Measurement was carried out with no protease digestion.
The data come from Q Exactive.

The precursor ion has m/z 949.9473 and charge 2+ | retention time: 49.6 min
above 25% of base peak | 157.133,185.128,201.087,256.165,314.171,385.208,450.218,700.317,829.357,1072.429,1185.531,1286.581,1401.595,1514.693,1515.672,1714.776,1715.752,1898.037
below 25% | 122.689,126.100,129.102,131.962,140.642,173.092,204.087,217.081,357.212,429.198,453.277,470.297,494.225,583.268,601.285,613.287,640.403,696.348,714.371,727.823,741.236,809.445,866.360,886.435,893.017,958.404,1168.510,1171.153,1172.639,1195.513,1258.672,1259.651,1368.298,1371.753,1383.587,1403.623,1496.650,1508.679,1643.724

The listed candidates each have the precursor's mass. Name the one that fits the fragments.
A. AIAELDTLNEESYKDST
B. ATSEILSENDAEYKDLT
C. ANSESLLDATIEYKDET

Final answer: A, AIAELDTLNEESYKDST. Matches (b and y ions) = 16 for A, 1 for B and 0 for C.

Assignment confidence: 0.99
Peak labels: 1401.595 y12, 385.208 b4, 185.128 b2, 1286.581 y11, 157.133 a2, 450.218 y4, 201.087 int. AE, 1072.429 y9, 256.165 b3, 829.357 y7, 700.317 y6, 1514.693 y13, 1714.776 y15, 314.171 int. IAE, 1185.531 y10, 613.287 y5, 429.198 int. AELD, 1643.724 y14, 714.371 b7, 958.404 y8, 357.212 a4, 1496.650 y13-H2O, 173.092 int. AE-CO, 696.348 b7-H2O, 494.225 int. SYKD, 1383.587 y12-H2O, 809.445 b8-H2O, 1168.510 y10-NH3, 217.081 int. DT